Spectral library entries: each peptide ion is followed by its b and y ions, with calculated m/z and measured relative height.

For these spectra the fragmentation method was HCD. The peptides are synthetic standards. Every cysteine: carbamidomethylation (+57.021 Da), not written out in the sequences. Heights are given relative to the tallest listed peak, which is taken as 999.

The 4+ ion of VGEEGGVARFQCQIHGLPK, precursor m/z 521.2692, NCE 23
147.113 16 y1
157.097 143 b2
244.166 24 y2
276.169 8 y5^2
286.140 53 b3
414.271 16 y4
415.182 30 b4
476.755 10 y8^2
485.594 42 y12^3
518.617 23 y13^3
537.624 52 y14^3
551.330 22 y5
556.631 312 y15^3
599.646 299 y16^3
614.319 28 y10^2
642.660 269 y17^3
661.667 999 y18^3
692.369 17 y11^2
727.888 36 y12^2
777.422 11 y13^2
834.444 96 y15^2
898.965 45 y16^2

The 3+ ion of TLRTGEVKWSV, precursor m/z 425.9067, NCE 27
118.086 370 y1
186.124 26 b3^2
205.118 238 y2
215.139 678 b2
309.684 24 y5^2
329.680 77 b6^2
371.240 80 b3
391.198 199 y3
472.288 53 b4
519.293 377 y4
529.309 288 b5
531.291 930 y9^2
536.301 137 b9^2
579.817 493 b10^2
587.833 999 y10^2
618.361 214 y5
658.352 608 b6
747.404 37 y6
757.420 316 b7
885.515 173 b8

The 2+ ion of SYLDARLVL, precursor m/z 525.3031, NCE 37
132.102 81 y1
231.170 25 y2
251.103 288 b2
353.680 13 b6^2
500.355 52 y4
571.393 999 y5
686.420 857 y6
706.352 152 b6
799.504 794 y7
819.436 85 b7
918.504 24 b8
962.567 21 y8

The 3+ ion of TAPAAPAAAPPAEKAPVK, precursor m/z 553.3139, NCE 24
147.113 64 y1
173.092 320 b2
270.145 16 b3
341.182 74 b4
343.234 30 y3
412.219 104 b5
468.779 752 y9^2
504.298 60 y10^2
509.272 24 b6
575.335 49 y12^2
623.861 883 y13^2
659.380 232 y14^2
694.898 154 y15^2
743.425 999 y16^2
839.499 207 y8
936.551 223 y9
1007.588 26 y10
1246.715 33 y13

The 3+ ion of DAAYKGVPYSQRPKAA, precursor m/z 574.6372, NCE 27
161.092 210 y2
187.071 440 b2
258.108 430 b3
289.187 14 y3
335.703 18 y6^2
353.182 21 b7^2
379.219 141 y7^2
386.240 105 y4
401.708 238 b8^2
421.172 130 b4
460.751 31 y8^2
509.277 999 y9^2
526.756 17 b10^2
542.341 82 y5
549.267 35 b5
558.812 53 y10^2
587.322 503 y11^2
606.288 120 b6
651.370 610 y12^2
668.836 175 b12^2
670.399 144 y6
705.357 632 b7
732.902 416 y13^2
757.432 487 y7
768.420 442 y14^2
781.410 410 b14^2
816.928 54 b15^2
920.495 152 y8
965.473 69 b9
1017.548 260 y9
1173.637 29 y11

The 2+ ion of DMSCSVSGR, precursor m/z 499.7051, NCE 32
175.119 292 y1
232.140 73 y2
247.075 407 b2
319.172 483 y3
334.107 109 b3
418.241 407 y4
505.273 999 y5
665.304 202 y6
752.336 485 y7

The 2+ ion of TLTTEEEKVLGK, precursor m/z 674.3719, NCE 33
147.113 149 y1
204.134 532 y2
215.139 999 b2
316.187 192 b3
317.218 311 y3
401.737 11 y7^2
416.287 182 y4
417.234 16 b4
466.258 77 y8^2
516.782 215 y9^2
544.382 154 y5
546.277 23 b5
567.306 764 y10^2
601.319 12 b11^2
623.848 138 y11^2
673.424 195 y6
675.320 28 b6
802.467 316 y7
804.362 31 b7
931.509 400 y8
1031.526 124 b9
1032.557 509 y9
1133.605 747 y10
1144.610 65 b10
1201.631 14 b11
1246.689 8 y11

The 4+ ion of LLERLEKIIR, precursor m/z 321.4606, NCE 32
175.119 939 y1
227.175 54 b2
288.203 998 y2
390.584 62 y9^3
401.287 891 y3
464.309 293 y7^2
528.830 999 y8^2
529.382 187 y4
771.509 178 y6
882.541 49 b7

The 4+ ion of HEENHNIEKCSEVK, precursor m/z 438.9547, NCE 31
147.113 999 y1
246.181 771 y2
267.109 404 b2
324.130 661 b5^2
375.694 256 y6^2
381.152 942 b6^2
437.694 442 b7^2
453.222 270 y11^3
462.256 533 y4
496.758 288 y8^2
502.215 629 b8^2
503.213 330 b12^3
510.194 535 b4
536.235 246 b13^3
553.779 296 y9^2
622.286 755 y5
750.381 240 y6